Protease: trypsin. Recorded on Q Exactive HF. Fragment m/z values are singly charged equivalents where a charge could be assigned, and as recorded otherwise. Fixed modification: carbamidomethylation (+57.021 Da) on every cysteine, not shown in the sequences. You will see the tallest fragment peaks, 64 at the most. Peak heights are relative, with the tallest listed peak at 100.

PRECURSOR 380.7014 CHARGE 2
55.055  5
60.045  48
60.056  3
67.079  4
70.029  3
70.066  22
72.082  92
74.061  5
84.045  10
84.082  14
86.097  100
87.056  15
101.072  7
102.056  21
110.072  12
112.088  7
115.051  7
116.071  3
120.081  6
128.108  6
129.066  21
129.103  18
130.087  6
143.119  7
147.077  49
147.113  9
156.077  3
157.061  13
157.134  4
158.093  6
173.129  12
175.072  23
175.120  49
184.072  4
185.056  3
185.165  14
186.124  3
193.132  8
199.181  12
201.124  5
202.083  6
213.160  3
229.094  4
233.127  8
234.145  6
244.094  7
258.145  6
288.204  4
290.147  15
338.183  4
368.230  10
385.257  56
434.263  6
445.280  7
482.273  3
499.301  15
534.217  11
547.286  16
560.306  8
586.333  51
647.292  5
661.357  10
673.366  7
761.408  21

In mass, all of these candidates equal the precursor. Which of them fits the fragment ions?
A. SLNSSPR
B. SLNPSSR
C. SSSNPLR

Answer: C

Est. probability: 99%
Assigned peaks: 60.045 a1; 70.066 imm P; 86.097 imm L/I; 87.056 imm N; 112.088 imm R-NH3; 147.077 a2; 157.061 b2-H2O; 158.093 y1-NH3; 175.072 b2; 175.120 y1; 184.072 internal SN-H2O; 202.083 internal SN; 244.094 b3-H2O; 288.204 y2; 368.230 y3-NH3; 385.257 y3; 482.273 y4-NH3; 499.301 y4; 586.333 y5; 673.366 y6